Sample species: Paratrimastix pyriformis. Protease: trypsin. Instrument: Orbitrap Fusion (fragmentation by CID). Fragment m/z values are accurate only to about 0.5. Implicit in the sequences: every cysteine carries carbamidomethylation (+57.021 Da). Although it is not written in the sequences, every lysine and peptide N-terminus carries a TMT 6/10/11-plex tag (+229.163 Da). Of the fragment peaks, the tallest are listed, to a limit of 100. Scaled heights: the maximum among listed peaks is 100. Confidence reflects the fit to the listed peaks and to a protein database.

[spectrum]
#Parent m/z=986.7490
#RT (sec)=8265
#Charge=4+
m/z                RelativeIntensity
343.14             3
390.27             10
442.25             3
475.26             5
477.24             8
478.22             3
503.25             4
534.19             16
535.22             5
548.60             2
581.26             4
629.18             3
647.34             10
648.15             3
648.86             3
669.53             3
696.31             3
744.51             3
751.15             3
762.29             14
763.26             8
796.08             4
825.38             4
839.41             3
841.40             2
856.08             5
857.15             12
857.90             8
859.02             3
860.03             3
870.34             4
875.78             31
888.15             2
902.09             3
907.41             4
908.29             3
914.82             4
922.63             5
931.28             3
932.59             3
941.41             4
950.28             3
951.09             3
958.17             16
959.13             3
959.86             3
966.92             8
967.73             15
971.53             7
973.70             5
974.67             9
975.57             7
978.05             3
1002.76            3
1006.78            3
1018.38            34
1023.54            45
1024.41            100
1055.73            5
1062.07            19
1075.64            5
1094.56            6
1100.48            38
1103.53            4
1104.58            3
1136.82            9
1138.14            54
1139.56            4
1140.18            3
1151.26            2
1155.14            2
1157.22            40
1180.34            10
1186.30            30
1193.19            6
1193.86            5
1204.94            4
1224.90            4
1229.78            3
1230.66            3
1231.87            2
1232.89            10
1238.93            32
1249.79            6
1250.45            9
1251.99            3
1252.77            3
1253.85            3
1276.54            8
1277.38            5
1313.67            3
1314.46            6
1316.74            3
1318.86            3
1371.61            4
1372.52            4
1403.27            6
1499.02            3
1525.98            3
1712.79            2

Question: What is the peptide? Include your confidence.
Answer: IHDEVLTHYYGCGSAIPELLQDQTVLDLGSGTGR (0.99)

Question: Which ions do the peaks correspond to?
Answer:
mz,ion
343.14,b1
390.27,y4
477.24,y5
478.22,y5 13C
534.19,y6
535.22,y6 13C
647.34,y7
648.15,y7 13C
762.29,y8
763.26,y8 13C
875.78,y9
958.17,b15-H2O 2+
974.67,y10
1006.78,y19 2+
1023.54,b16 2+
1075.64,y11
1136.82,b18 2+
1193.19,b19 2+
1249.79,b20 2+
1313.67,b21 2+

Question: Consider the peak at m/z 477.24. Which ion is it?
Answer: Assignment for m/z 477.24: y5, i.e. the last 5 residues (SGTGR), charge 1+.

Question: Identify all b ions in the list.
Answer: b1, b16, b18, b19, b20 and b21.

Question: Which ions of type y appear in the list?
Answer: y4, y5, y6, y7, y8, y9, y10, y11 and y19.